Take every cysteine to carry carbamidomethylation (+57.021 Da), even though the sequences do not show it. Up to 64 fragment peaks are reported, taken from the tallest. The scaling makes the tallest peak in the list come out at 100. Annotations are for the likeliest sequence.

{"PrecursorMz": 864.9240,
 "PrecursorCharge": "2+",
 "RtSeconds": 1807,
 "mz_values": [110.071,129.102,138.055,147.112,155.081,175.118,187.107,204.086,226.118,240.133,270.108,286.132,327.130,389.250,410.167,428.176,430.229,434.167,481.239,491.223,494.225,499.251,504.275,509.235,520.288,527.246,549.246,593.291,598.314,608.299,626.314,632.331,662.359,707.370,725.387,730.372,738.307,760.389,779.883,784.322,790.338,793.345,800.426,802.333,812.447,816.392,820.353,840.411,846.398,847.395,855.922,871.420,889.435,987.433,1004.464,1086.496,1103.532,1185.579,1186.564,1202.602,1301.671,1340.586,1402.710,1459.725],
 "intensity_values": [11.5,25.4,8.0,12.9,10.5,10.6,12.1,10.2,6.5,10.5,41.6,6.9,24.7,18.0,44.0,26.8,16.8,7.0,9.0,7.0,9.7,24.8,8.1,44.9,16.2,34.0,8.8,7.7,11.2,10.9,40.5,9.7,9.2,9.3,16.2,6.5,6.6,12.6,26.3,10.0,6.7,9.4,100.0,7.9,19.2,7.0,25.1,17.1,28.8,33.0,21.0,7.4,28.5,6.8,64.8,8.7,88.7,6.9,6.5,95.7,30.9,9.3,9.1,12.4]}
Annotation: y1 +K (147.112) | y3 +NK (389.250) | y4 +D (504.275) | y5 +Q (632.331) | y6 +Q (760.389) | y7 +E (889.435) | y8 +D (1004.464) | y9 +V (1103.532) | y10 +V (1202.602) | y11 +V (1301.671) | y12 +T (1402.710) | y13 +G (1459.725) | y13^2 (730.372) | y15^2 +GD (816.392) | b2 +PG (155.081) | b3 +D (270.108) | b4 +G (327.130) | b5 +T (428.176) | b6 +V (527.246) | b7 +V (626.314) | b8 +V (725.387) | b9 +D (840.411) | b13 (1340.586) | y1-H2O (129.102) | y7-H2O (871.420) | y8-NH3 (987.433) | y8-NH3^2 (494.225) | y9-NH3 (1086.496) | y10-NH3 (1185.579) | y10-NH3^2 (593.291) | b5-H2O (410.167) | b6-H2O (509.235) | b7-H2O (608.299) | b8-H2O (707.370) | a6 (499.251) | a7 (598.314) | precursor-H2O^2 (855.922)
Call: PGDGTVVVDEQQDNKK
Chance of being right: 0.99
Lower-ranked matches: -
PTMs: none; Chemical formula: C71H117N21O29; Calculated monoisotopic mass: 1727.8326 Da; Error: +0.5 ppm; Species: Bos taurus; Neutral mass: 1727.833 Da

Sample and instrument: This one is from Bos taurus. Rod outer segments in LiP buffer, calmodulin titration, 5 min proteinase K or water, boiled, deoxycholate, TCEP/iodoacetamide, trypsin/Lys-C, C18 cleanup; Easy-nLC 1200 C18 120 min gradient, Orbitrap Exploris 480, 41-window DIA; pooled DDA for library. Conditions of this sample: material: rod outer segment membranes. The proteins had been digested by trypsin. Fragmentation by HCD; spectra measured on Orbitrap Exploris 480.